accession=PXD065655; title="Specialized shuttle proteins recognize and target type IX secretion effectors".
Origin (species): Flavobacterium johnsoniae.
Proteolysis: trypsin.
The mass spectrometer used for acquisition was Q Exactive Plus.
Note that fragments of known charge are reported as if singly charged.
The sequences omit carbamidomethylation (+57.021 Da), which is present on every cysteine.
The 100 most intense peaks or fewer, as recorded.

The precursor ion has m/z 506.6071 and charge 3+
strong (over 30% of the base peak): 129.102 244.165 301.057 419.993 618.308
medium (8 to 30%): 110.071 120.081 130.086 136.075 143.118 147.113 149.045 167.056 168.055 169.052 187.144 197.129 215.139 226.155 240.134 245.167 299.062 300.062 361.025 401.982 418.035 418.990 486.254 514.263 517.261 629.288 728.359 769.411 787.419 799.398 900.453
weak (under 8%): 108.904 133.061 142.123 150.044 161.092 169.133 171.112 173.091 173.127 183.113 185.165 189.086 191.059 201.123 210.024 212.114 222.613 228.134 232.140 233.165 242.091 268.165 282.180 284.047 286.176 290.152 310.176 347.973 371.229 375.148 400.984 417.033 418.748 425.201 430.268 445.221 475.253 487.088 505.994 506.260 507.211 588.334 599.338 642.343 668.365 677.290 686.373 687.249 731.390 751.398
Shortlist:
  KLEDLSTITSADPK	0.99
Mods: none
Elemental formula: C65H112N16O25
Monoisotopic mass: 1516.7985 Da
Precursor error: +0.7 ppm
Intensity explained: 34%
Species: Flavobacterium johnsoniae
Measured neutral mass: 1516.799 Da
Specificity: one end was not made by the enzyme
Order not shown by the fragments: K1-E3, S10-D12
Interpreted peaks: y1-H2O (129.102) | y1-NH3 (130.086) | y1 (147.113) | y2-H2O (226.155) | y2 (244.165) | y2+i (245.167) | b3 (371.229) | TSAD internal (375.148) | b4 (486.254) | y5 (517.261) | b5 (599.338) | y6 (618.308) | b6-H2O (668.365) | b6 (686.373) | y7 (731.390) | b7-H2O (769.411) | b7 (787.419)